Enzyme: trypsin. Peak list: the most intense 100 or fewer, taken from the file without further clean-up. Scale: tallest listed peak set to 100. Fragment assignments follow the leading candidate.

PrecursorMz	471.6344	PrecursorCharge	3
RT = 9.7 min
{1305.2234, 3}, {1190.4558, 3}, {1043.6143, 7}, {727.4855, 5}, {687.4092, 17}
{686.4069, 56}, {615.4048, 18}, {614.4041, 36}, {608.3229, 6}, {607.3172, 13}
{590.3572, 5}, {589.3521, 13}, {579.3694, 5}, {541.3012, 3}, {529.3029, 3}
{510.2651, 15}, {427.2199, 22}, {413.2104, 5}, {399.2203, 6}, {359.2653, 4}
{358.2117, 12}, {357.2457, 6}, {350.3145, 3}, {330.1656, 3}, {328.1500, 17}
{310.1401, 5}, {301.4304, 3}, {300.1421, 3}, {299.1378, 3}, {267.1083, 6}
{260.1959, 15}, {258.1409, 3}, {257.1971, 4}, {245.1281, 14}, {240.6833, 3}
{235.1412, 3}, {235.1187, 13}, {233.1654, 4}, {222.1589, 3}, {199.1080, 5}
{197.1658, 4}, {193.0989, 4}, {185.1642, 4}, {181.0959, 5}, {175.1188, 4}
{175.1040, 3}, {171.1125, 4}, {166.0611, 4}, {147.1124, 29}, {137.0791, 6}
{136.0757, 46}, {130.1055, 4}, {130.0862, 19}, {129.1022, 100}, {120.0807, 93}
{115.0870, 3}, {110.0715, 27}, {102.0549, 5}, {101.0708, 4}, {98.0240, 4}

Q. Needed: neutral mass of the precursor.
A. Take the m/z, subtract 1.00728, multiply what remains by 3, and you get 1411.881 Da.

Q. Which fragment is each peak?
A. 147.11 (y1) | 260.20 (y2) | 359.27 (y3) | 589.35 (y5) | 686.41 (y6) | 1043.61 (y9) | 614.40 (b5) | 727.49 (b6) | 129.10 (y1-H2O) | 130.09 (y1-NH3) | 171.11 (PT-CO internal) | 181.10 (PT-H2O internal) | 199.11 (PT internal) | 245.13 (PF internal) | 257.20 (KK internal) | 310.14 (PTE-H2O internal) | 328.15 (PTE internal) | 330.17 (TEV internal) | 358.21 (PFL internal) | 427.22 (PTEV internal) | 102.05 (E immonium) | 120.08 (F immonium) | 130.11 (y1-H2O M+1) | 590.36 (y5 M+1) | 615.40 (b5 M+1) | 687.41 (y6 M+1)

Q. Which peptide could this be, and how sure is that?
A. IKKPFLPTEVLK
Confidence in the match: 0.99

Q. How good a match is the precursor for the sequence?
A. We calculate m/z 471.6340, so the error is +0.8 ppm.